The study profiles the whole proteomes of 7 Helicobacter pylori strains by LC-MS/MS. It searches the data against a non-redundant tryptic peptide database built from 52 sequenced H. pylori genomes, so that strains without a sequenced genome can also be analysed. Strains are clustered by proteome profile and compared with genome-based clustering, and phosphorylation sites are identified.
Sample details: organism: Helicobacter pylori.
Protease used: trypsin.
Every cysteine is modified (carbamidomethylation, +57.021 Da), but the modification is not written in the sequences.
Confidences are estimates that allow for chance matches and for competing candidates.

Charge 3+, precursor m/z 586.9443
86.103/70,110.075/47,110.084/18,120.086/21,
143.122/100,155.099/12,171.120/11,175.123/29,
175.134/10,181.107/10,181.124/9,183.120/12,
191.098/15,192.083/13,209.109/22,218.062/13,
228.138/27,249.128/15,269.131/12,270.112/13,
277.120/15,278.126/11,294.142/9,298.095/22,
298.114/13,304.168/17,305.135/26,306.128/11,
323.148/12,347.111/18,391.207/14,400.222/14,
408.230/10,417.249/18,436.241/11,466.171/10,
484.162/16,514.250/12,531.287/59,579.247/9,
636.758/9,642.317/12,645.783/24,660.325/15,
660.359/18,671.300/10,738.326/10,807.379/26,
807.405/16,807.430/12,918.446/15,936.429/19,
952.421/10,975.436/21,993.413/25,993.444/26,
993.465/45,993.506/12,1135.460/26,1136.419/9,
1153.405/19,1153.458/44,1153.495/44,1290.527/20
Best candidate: GILNAHCGEFENLER
Probability: 99%
Formula: C74H115N23O25S; Error: -2.5 ppm; Bonds covered: 11 of 14; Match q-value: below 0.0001
Labelled peaks: 143.122 a2; 175.123 y1; 218.062 internal CG; 228.138 internal LN; 249.128 internal EF-CO; 277.120 internal EF; 298.095 internal HC; 304.168 y2; 323.148 internal NAH; 400.222 y3-NH3; 417.249 y3; 484.162 internal HCGE; 514.250 y4-NH3; 531.287 y4; 636.758 y10-H2O++; 642.317 y5-H2O; 645.783 y10++; 660.325 y5; 738.326 y12++; 807.405 y6; 918.446 y7-H2O; 936.429 y7; 952.421 b9; 975.436 y8-H2O; 993.465 y8; 1135.460 y9-H2O; 1153.495 y9; 1290.527 y10